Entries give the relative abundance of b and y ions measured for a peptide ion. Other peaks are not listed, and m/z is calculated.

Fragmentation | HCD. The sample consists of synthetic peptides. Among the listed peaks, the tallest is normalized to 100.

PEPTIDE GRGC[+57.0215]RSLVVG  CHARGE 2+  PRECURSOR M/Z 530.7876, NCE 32
175.11=74 <y2> / 214.13=25 <b2> / 271.15=4 <b3>
274.18=7 <y3> / 294.15=35 <b5^2> / 337.66=32 <b6^2>
394.20=23 <b7^2> / 443.74=82 <b8^2> / 493.27=100 <b9^2>
502.28=41 <y9^2> / 587.28=4 <b5> / 630.39=5 <y6>
787.40=8 <b7> / 790.42=10 <y7> / 847.45=70 <y8>
886.47=6 <b8>

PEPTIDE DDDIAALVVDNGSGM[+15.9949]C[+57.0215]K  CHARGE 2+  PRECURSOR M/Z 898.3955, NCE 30
147.11=4 <y1> / 231.06=16 <b2> / 307.14=15 <y2>
346.09=100 <b3> / 454.18=4 <y3> / 459.17=26 <b4>
511.20=14 <y4> / 530.21=41 <b5> / 601.25=81 <b6>
655.25=22 <y6> / 714.33=55 <b7> / 769.30=32 <y7>
813.40=25 <b8> / 884.32=53 <y8> / 912.47=4 <b9>
983.39=93 <y9> / 1082.46=85 <y10> / 1195.54=45 <y11>
1266.58=32 <y12> / 1337.62=26 <y13>

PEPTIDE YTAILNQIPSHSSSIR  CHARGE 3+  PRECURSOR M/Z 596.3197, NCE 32
175.12=7 <y1> / 265.12=20 <b2> / 288.20=1 <y2>
336.16=6 <b3> / 343.68=3 <y6^2> / 375.24=1 <y3>
387.20=3 <y7^2> / 435.73=14 <y8^2> / 449.24=3 <b4>
462.27=2 <y4> / 492.27=5 <y9^2> / 549.30=5 <y5>
556.30=2 <y10^2> / 562.32=1 <b5> / 613.32=10 <y11^2>
669.86=18 <y12^2> / 686.36=2 <y6> / 726.40=5 <y13^2>
761.92=12 <y14^2> / 773.39=4 <y7> / 804.43=3 <b7>
812.44=4 <y15^2> / 870.44=100 <y8> / 983.53=11 <y9>
1111.59=4 <y10> / 1225.63=4 <y11>

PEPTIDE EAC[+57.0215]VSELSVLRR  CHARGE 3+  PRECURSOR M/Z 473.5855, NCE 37
175.12=36 <y1> / 201.09=3 <b2> / 222.66=1 <y3^2>
272.19=2 <y4^2> / 315.71=6 <y5^2> / 331.22=2 <y2>
361.12=2 <b3> / 372.25=29 <y6^2> / 436.77=12 <y7^2>
444.30=4 <y3> / 480.29=100 <y8^2> / 529.82=46 <y9^2>
543.37=3 <y4> / 609.83=22 <y10^2> / 630.40=8 <y5>
645.35=4 <y11^2> / 743.49=3 <y6> / 872.53=1 <y7>
959.56=2 <y8>

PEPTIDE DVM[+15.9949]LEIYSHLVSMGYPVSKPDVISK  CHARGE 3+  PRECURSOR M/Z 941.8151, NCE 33
147.11=16 <y1> / 215.10=35 <b2> / 234.14=34 <y2>
347.23=12 <y3> / 362.14=100 <b3> / 437.26=8 <y8^2>
446.30=15 <y4> / 475.22=20 <b4> / 535.32=57 <y10^2>
552.76=7 <b9^2> / 604.26=25 <b5> / 616.85=8 <y11^2>
658.38=92 <y6> / 702.35=5 <b12^2> / 717.35=8 <b6>
786.47=17 <y7> / 873.50=46 <y8> / 972.57=18 <y9>
1054.05=6 <y19^2> / 1069.63=95 <y10> / 1104.50=8 <b9>
1110.59=8 <y20^2> / 1175.11=7 <y21^2> / 1217.59=13 <b10>
1231.65=5 <y22^2> / 1289.71=18 <y12> / 1316.66=13 <b11>
1403.69=8 <b12> / 1507.78=17 <y14> / 1591.75=9 <b14>
1606.85=5 <y15>

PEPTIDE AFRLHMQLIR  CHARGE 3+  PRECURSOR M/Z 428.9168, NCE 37
175.12=100 <y1> / 219.11=7 <b2> / 288.20=31 <y2>
313.18=33 <b5^2> / 375.21=66 <b3> / 378.70=6 <b6^2>
399.23=12 <y6^2> / 401.29=64 <y3> / 442.73=10 <b7^2>
455.77=2 <y7^2> / 488.30=19 <b4> / 529.35=86 <y4>
533.82=9 <y8^2> / 607.35=20 <y9^2> / 625.36=85 <b5>
660.39=68 <y5> / 756.40=11 <b6> / 797.45=14 <y6>
884.46=2 <b7> / 910.53=8 <y7>